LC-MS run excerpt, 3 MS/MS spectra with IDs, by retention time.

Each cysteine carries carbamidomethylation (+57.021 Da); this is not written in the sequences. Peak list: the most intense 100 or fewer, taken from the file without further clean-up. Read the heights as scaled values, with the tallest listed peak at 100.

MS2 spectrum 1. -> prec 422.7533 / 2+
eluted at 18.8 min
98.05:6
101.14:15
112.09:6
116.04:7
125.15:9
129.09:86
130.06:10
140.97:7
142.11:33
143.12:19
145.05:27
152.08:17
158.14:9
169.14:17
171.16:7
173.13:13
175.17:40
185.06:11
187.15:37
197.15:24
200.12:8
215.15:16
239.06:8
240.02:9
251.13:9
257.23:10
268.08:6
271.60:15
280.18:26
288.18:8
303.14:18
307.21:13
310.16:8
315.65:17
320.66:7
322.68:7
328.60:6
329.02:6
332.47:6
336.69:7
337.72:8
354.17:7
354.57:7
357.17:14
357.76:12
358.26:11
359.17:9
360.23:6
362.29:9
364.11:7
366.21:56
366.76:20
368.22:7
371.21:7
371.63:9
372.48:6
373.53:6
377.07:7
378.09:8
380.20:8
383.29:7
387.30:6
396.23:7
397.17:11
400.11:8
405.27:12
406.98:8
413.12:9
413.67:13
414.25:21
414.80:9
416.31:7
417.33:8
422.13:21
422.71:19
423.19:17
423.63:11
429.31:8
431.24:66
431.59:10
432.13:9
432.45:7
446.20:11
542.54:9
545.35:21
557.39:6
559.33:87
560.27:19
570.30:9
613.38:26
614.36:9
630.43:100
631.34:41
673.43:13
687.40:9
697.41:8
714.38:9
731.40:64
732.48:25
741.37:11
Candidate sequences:
* LTAKQQR (0.90)
Taxon: Chlamydomonas reinhardtii; Observed mass: 843.492 Da
Ions assigned: 630.43 y5 | 559.33 y4 | 431.24 y3 | 731.40 y6 | 366.21 y6(2+) | 631.34 y5 13C | 175.17 y1 | 187.15 a2 | 280.18 y4(2+) | 613.38 y5-NH3 | 732.48 y6 13C | 197.15 b2-H2O | 560.27 y4 13C | 303.14 y2 | 215.15 b2 | 413.67 precursor-H2O(2+) | 158.14 y1-NH3 | 614.36 y5-NH3 13C | 714.38 y6-NH3 | 396.23 b4-H2O | 268.08 b3-H2O

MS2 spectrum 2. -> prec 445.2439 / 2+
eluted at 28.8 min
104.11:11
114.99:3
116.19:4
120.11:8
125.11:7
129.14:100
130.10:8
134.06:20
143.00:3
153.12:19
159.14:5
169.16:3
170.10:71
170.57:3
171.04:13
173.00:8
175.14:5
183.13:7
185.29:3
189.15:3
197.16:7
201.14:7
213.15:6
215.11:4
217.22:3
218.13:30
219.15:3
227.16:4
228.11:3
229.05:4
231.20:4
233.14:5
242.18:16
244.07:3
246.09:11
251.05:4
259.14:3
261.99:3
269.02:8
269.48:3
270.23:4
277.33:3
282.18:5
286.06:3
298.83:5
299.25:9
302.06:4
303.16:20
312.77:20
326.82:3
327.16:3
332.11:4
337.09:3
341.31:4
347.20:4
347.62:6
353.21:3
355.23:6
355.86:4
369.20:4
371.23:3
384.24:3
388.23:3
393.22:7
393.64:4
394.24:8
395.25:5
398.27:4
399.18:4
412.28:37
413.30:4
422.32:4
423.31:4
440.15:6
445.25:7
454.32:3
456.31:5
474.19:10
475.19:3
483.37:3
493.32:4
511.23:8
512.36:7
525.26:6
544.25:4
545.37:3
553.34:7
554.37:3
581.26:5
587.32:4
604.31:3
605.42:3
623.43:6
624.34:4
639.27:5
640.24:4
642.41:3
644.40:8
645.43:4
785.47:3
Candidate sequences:
* NMGIKIVD (0.98)
Taxon: Chlamydomonas reinhardtii; Observed mass: 888.473 Da
Ions assigned: 218.13 a2 | 303.16 b3 | 134.06 y1 | 246.09 b2 | 104.11 immonium M | 474.19 y4 | 644.40 y6 | 456.31 y4-H2O | 233.14 y2 | 544.25 b5 | 645.43 y6 13C | 215.11 y2-H2O | 229.05 b2-NH3 | 286.06 b3-NH3 | 475.19 y4 13C

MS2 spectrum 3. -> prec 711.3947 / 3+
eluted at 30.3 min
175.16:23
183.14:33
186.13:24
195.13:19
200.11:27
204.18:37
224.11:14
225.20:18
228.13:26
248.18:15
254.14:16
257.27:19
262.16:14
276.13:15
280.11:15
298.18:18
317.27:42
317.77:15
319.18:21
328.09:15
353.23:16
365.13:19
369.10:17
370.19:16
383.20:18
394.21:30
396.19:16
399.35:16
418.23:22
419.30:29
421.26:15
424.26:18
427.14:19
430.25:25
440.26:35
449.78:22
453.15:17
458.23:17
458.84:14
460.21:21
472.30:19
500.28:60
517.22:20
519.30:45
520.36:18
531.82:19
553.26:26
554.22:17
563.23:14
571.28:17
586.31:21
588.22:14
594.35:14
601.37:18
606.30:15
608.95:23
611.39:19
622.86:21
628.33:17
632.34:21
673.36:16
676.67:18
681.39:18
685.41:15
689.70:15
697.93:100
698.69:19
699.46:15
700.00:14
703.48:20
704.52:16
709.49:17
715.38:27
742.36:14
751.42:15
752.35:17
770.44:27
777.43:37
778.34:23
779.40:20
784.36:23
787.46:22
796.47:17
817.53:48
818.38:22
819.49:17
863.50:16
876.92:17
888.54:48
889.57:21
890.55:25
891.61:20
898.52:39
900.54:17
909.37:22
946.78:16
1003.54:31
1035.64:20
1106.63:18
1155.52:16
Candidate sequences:
* KLEEKAQAQAFANALTTIGK (0.99)
Taxon: Chlamydomonas reinhardtii; Observed mass: 2131.162 Da
Ions assigned: 500.28 b4 | 817.53 y8 | 888.54 y9 | 519.30 y5 | 317.27 y3 | 898.52 b8 | 204.18 y2 | 715.38 b13(2+) | 186.13 y2-H2O or b3(2+) | 449.78 b8(2+) | 418.23 y4 | 818.38 y8 13C | 632.34 y6 | 622.86 b11(2+) | 889.57 y9 13C | 1035.64 y10 | 703.48 y7 | 611.39 b5-NH3 | 681.39 b6-H2O | 1106.63 y11 | 520.36 y5 13C | 225.20 b2-NH3 | 628.33 b5 | 353.23 b3-H2O | 685.41 y7-H2O

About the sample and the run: The biological source of the sample is Chlamydomonas reinhardtii. Sample details: material: cells; genotype: expressing Venus-3xFLAG-tagged chloroplast protein; treatment: anti-FLAG affinity purification; medium: TP medium, air bubbling, 150 umol photons m-2 s-1 light; extract: FLAG pull-down eluate, in-gel tryptic digest. Protease used: trypsin. These spectra were measured on Orbitrap Fusion Lumos. The fragment scans are low resolution (about ±0.5 m/z).